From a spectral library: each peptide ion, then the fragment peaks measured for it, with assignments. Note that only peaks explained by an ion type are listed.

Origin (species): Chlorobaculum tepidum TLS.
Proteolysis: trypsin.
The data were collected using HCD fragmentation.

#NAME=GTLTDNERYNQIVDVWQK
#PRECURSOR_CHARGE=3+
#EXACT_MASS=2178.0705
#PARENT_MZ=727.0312
m/z | abundance | annotation
:-: | :-: | :-:
254.1498 | 739 | b3-H2O
257.1608 | 468 | y2-H2O
258.1446 | 837 | y2-NH3
275.1713 | 571 | y2
314.1709 | 316 | int VDV
461.2508 | 941 | y3
560.3194 | 618 | y4
675.3467 | 648 | y5
774.4141 | 999 | y6
846.4272 | 289 | y13²⁺
846.9300 | 366 | y13²⁺ 13C
887.4988 | 426 | y7
903.9426 | 688 | y14²⁺
954.4653 | 879 | y15²⁺
How sure: 0.99